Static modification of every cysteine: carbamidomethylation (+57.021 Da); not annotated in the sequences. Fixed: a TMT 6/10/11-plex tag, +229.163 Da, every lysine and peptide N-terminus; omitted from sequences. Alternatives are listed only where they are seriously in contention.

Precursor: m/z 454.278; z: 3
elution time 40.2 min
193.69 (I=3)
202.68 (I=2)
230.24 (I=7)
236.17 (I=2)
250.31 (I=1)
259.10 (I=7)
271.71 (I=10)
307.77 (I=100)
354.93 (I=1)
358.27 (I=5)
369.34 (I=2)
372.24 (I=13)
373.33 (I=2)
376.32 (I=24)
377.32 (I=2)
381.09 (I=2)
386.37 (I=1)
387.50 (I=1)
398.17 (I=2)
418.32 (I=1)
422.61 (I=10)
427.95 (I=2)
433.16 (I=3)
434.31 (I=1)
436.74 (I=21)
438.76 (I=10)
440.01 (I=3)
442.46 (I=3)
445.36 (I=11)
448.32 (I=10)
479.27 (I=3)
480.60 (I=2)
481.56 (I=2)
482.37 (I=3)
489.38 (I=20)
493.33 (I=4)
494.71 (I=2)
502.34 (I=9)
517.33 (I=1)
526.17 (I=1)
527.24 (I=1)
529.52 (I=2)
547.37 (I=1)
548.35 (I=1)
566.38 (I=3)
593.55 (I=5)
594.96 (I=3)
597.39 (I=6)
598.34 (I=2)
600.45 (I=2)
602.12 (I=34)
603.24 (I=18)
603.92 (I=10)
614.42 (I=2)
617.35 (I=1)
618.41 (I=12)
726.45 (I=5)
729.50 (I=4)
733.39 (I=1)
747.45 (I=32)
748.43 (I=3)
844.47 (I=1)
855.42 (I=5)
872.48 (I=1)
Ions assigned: 376.32 -> y1, 489.38 -> y2, 618.41 -> y3, 747.45 -> y4, 193.69 -> b1++, 614.42 -> b3, 307.77 -> b3++, 372.24 -> b4++, 436.74 -> b5++, 493.33 -> b6++, 600.45 -> y3-H2O, 482.37 -> b2-NH3, 597.39 -> b3-NH3, 726.45 -> b4-NH3, 855.42 -> b5-NH3, 448.32 -> precursor-H2O+++, 377.32 -> y1 isotope, 598.34 -> b3-NH3 isotope, 748.43 -> y4 isotope
What it could be:
* RLDEELK | confident
PTMs: only the fixed ones | Formula: C54[13C]8H107N13[15N]2O18 | Share of listed intensity explained: 58% | Backbone bonds with an ion: 5 of 6 | Stretches of unproven order: L2-D3

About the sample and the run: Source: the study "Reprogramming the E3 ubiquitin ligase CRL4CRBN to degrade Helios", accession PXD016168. Taxon: Homo sapiens. Recorded for this sample: run type: fraction series; strain: Jurkat; material: cells; health: T-cell acute lymphoblastic leukemia cell line; time: 4 hours; tmt channels: vehicle (DMSO) x3, ALV1 1 µM, ALV2 1 µM; fraction: 7. Proteins were digested with trypsin. Precursors were fragmented using CID; instrument: Orbitrap Fusion Lumos. Fragments were measured at unit resolution, so match them within 0.5 m/z.